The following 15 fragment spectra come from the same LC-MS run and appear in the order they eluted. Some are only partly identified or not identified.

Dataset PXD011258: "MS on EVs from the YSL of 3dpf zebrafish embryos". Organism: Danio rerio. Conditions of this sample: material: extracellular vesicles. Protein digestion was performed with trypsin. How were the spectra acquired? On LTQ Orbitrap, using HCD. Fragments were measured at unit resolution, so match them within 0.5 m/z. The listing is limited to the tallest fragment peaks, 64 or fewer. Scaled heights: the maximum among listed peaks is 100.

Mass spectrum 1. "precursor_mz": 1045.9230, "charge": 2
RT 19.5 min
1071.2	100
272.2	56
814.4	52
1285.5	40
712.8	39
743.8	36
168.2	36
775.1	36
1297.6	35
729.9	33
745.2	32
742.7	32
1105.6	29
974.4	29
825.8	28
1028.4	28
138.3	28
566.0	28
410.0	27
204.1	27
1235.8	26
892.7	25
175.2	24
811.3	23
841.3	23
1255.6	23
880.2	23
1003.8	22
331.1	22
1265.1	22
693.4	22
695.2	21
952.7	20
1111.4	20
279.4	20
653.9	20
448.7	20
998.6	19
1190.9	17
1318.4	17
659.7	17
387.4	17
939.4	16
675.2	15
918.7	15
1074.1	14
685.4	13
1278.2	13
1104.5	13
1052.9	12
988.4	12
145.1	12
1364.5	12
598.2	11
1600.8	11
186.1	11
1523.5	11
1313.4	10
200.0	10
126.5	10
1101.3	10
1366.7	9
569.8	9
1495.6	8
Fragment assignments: none made
Candidates: unidentified
Measured neutral mass: 2089.831 Da

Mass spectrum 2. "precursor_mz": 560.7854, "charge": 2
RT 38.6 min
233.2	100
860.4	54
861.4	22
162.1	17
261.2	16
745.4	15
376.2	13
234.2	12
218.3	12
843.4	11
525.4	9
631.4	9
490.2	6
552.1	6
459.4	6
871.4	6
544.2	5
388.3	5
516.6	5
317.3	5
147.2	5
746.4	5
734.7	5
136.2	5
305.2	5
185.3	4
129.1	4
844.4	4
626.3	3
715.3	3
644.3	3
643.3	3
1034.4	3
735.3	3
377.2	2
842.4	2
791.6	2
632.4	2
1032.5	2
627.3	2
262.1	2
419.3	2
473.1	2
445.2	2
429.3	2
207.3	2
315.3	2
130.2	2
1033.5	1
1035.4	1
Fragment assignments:
m/z 129.1: y1-H2O
m/z 147.2: y1
m/z 233.2: a2
m/z 261.2: y2 or b2
m/z 376.2: b3
m/z 377.2: b3 isotope
m/z 745.4: y7
m/z 746.4: y7 isotope
m/z 843.4: b8-NH3 or y8-NH3
m/z 860.4: y8
m/z 861.4: y8 isotope
Candidates: {"FLDENGALNK": "70%"}
Measured neutral mass: 1119.556 Da

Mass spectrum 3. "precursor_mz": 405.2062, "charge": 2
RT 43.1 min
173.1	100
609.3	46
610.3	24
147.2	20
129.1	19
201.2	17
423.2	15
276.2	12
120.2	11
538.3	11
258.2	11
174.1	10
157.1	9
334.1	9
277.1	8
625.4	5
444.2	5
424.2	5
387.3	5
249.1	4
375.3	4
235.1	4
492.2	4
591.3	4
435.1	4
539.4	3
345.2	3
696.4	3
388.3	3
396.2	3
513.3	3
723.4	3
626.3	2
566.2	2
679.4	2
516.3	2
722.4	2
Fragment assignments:
m/z 120.2: F immonium
m/z 129.1: y1-H2O
m/z 147.2: y1
m/z 173.1: a2
m/z 201.2: b2
m/z 258.2: y2-H2O
m/z 276.2: y2
m/z 387.3: b4
m/z 423.2: y3
m/z 424.2: y3 isotope
m/z 516.3: b5-H2O
m/z 538.3: y4
m/z 539.4: y4 isotope
m/z 591.3: y5-H2O
m/z 609.3: y5
m/z 610.3: y5 isotope
m/z 722.4: y6
Candidates: {"SLADFEK": "98%"}
Monoisotopic mass: 808.3967 Da; Share of listed intensity explained: 77%; Measured neutral mass: 808.398 Da; Order not shown by the fragments: none

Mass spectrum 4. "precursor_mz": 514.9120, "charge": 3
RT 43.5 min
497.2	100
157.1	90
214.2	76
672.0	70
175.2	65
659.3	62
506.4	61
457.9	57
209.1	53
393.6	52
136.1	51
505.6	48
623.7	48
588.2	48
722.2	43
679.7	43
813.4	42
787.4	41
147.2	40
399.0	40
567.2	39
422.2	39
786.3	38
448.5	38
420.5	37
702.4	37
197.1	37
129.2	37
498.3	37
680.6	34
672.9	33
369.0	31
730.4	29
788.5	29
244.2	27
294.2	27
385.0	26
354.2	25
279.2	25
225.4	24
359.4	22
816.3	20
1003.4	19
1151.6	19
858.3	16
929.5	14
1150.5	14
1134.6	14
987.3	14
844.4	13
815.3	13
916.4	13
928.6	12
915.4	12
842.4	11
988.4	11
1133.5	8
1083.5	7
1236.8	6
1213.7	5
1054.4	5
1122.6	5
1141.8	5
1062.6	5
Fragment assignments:
m/z 129.2: y1-H2O
m/z 136.1: Y immonium
m/z 147.2: y1
m/z 157.1: a2
m/z 197.1: b4++
m/z 588.2: y4
m/z 659.3: y5
m/z 679.7: y11++
m/z 730.4: y6
m/z 813.4: b7
m/z 858.3: y7
m/z 987.3: y8
m/z 1133.5: y9-NH3
m/z 1150.5: y9
Candidates: {"AIAHYEQAADYYK": "95%"}
Monoisotopic mass: 1541.7151 Da; Share of listed intensity explained: 26%; Measured neutral mass: 1541.714 Da; Order not shown by the fragments: A1-I2, A3-H4, D10-Y12

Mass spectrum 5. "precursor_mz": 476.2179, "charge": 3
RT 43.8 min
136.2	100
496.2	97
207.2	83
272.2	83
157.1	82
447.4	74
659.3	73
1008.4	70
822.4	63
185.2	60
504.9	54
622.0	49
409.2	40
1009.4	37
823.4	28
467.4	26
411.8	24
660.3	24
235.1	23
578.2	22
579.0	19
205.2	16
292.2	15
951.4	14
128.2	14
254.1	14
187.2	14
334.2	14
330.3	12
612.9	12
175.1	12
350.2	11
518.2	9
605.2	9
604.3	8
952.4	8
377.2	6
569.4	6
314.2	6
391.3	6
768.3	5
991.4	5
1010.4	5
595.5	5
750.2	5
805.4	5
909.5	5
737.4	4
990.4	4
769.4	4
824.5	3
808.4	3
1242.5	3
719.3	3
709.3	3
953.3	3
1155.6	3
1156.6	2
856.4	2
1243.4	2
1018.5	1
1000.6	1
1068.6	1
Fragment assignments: none made
Candidates: not identified
Measured neutral mass: 1425.632 Da

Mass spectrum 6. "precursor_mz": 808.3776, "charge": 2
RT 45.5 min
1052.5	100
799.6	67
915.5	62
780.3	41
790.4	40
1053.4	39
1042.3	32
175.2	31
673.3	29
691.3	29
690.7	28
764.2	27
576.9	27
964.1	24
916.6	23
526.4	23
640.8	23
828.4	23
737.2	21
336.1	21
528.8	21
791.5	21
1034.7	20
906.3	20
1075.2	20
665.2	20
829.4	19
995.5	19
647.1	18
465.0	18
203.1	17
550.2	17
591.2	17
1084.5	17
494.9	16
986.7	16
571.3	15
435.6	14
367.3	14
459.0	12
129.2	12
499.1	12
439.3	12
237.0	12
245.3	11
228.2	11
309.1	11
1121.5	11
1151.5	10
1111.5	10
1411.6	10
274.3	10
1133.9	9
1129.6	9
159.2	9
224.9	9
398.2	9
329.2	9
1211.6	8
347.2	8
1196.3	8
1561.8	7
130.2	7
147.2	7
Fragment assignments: none made
Candidates: unassigned
Measured neutral mass: 1614.741 Da

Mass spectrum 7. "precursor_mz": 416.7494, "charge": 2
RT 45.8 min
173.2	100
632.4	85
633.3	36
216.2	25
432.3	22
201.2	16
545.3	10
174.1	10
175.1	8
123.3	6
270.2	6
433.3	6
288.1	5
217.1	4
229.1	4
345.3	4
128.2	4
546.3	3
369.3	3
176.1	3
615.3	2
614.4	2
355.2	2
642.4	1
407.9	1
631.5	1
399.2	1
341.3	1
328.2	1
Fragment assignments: none made
Candidates: unidentified
Measured neutral mass: 831.484 Da

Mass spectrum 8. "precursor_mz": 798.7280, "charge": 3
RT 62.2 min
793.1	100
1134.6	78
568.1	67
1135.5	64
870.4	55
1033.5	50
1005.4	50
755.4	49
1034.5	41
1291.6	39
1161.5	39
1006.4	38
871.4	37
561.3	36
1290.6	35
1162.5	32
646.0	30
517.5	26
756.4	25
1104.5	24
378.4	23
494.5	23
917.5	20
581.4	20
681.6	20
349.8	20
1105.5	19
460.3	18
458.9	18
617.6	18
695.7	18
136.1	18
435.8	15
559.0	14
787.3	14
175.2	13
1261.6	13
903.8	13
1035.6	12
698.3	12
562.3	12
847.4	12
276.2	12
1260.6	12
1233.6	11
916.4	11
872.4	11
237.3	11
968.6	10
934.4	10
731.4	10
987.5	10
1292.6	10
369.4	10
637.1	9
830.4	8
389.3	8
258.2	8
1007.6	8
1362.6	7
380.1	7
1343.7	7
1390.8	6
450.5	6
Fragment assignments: none made
Candidates: unidentified
Measured neutral mass: 2393.162 Da

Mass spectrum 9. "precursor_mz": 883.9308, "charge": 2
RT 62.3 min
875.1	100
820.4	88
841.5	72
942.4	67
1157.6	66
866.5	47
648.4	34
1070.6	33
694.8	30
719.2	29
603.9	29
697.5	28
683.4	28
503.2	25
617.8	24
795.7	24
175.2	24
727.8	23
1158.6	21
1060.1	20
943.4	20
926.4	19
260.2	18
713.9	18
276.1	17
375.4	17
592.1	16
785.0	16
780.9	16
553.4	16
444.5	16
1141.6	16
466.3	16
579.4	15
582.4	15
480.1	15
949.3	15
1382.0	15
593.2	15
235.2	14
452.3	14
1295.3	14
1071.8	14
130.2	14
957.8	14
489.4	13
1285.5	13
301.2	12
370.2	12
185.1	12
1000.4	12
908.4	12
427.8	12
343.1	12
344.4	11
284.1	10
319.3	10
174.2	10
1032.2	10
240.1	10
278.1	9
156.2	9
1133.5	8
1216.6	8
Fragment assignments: none made
Candidates: no confident match
Measured neutral mass: 1765.847 Da

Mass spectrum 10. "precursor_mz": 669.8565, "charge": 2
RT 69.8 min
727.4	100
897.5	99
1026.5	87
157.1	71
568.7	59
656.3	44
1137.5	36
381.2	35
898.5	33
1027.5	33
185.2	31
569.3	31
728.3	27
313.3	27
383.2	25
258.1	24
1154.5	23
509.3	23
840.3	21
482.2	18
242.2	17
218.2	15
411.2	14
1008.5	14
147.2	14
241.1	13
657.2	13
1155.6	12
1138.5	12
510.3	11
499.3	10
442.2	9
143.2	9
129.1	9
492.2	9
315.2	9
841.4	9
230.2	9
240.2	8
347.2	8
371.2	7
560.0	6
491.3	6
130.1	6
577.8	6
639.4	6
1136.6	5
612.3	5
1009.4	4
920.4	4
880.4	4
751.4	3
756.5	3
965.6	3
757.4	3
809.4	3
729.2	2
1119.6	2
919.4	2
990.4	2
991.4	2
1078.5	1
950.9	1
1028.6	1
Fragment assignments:
m/z 129.1: y1-H2O
m/z 147.2: y1
m/z 157.1: a2
m/z 185.2: b2
m/z 218.2: y2
m/z 313.3: b3
m/z 381.2: y3
m/z 442.2: b4
m/z 482.2: b5-NH3
m/z 491.3: y4-H2O
m/z 492.2: y4-NH3
m/z 499.3: b5
m/z 509.3: y4
m/z 577.8: y10++
m/z 612.3: b6
m/z 639.4: y5-NH3
m/z 656.3: y5
m/z 657.2: y5 isotope
m/z 727.4: y6
m/z 728.3: y6 isotope
m/z 840.3: y7
m/z 841.4: y7 isotope
m/z 880.4: y8-NH3
m/z 897.5: y8
m/z 898.5: y8 isotope
m/z 1008.5: y9-H2O
m/z 1026.5: y9
m/z 1027.5: y9 isotope
m/z 1136.6: y10-H2O
m/z 1154.5: y10
m/z 1155.6: y10 isotope
Candidates: {"ALQEGIAFQYAK": "90%"}
Monoisotopic mass: 1337.6980 Da; Share of listed intensity explained: 71%; Measured neutral mass: 1337.698 Da; Order not shown by the fragments: A1-L2

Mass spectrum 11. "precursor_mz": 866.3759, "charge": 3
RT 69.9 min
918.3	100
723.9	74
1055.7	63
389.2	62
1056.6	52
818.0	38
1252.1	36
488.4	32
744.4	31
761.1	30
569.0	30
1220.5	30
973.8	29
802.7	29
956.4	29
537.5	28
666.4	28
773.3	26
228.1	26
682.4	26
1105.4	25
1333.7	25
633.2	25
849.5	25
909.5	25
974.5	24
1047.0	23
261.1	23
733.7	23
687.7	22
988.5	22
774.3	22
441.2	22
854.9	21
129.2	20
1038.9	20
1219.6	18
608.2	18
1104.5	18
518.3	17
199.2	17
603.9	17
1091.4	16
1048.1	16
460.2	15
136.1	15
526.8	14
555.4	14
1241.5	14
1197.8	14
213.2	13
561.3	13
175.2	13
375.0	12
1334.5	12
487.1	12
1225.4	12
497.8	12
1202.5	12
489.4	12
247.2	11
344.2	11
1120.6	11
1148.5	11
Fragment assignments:
m/z 136.1: Y immonium
m/z 175.2: y1
m/z 261.1: b2
m/z 389.2: b3
m/z 488.4: b4
m/z 489.4: b4 isotope
m/z 569.0: b10++
m/z 633.2: b11++
m/z 682.4: y5
m/z 918.3: y15++
m/z 1055.7: y17++
m/z 1091.4: y8
m/z 1105.4: y18++
m/z 1202.5: y9-NH3
m/z 1219.6: y9
Candidates: {"MEQVFQGSDDQLQDMYQNHQR": "90%"}
Monoisotopic mass: 2596.1071 Da; Share of listed intensity explained: 30%; Measured neutral mass: 2596.106 Da; Order not shown by the fragments: M1-E2, F5-Q6, G7-D10, D14-Y16, Q17-Q20

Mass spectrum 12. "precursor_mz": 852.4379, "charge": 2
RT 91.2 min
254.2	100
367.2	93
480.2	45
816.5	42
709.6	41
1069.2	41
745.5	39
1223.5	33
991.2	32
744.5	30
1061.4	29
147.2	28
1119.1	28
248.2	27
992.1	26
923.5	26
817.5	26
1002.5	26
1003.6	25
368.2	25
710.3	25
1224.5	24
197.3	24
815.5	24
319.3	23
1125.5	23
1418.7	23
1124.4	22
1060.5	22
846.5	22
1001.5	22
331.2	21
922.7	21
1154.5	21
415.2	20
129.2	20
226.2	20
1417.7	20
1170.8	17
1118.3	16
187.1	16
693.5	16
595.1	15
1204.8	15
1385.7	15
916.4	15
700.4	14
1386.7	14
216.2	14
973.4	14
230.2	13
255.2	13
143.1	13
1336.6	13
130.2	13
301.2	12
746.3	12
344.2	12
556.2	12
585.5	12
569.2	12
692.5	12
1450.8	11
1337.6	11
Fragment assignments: none made
Candidates: unknown
Measured neutral mass: 1702.861 Da

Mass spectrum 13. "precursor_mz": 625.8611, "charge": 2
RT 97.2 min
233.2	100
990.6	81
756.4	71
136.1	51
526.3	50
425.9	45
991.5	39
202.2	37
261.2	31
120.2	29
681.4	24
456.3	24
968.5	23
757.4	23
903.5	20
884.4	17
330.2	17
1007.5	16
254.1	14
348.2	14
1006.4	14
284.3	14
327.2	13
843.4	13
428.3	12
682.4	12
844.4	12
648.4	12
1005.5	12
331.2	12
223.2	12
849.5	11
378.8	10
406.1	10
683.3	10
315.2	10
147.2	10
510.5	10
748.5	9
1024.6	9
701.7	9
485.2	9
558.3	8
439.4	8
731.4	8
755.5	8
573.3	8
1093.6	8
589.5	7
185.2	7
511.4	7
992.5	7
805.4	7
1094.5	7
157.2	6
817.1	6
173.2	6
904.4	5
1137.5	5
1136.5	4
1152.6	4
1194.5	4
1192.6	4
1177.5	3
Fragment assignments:
m/z 147.2: y1
m/z 233.2: a2
m/z 261.2: b2
m/z 330.2: b3-H2O or y6++
m/z 348.2: b3
m/z 378.8: y7++
m/z 558.3: y5
m/z 756.4: y7
m/z 757.4: y7 isotope
m/z 903.5: y8
m/z 904.4: y8 isotope
m/z 990.6: y9
m/z 991.5: y9 isotope
Candidates: {"FISFPTQVLAK": "90%"}
Monoisotopic mass: 1249.7071 Da; Share of listed intensity explained: 39%; Measured neutral mass: 1249.708 Da; Order not shown by the fragments: F1-I2, P5-T6, Q7-A10

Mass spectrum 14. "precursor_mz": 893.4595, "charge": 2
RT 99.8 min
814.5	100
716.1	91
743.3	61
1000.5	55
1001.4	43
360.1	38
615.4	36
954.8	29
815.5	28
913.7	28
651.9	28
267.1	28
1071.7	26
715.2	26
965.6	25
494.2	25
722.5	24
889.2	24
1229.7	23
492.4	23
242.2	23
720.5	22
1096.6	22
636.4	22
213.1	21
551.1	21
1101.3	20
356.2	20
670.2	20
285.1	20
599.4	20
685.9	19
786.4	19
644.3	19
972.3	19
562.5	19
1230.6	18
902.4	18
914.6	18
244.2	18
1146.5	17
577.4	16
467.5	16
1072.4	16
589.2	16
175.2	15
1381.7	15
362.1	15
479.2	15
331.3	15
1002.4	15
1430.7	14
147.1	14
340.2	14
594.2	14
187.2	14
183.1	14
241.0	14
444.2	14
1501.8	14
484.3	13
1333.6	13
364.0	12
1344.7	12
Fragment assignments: none made
Candidates: not identified
Measured neutral mass: 1784.904 Da

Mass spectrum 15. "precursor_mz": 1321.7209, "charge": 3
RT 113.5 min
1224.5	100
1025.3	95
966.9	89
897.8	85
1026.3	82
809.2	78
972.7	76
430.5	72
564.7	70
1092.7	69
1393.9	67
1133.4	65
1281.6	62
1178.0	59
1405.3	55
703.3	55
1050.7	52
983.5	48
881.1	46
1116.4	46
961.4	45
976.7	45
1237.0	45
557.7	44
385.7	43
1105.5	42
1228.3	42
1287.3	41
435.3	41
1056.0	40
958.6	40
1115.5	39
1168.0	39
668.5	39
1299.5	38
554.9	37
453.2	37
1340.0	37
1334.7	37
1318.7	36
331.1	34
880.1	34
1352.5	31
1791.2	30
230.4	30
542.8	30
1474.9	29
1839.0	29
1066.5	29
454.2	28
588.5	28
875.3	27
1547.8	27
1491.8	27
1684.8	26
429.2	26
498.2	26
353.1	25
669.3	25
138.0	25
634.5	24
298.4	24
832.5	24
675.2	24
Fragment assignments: none made
Candidates: unknown
Measured neutral mass: 3962.141 Da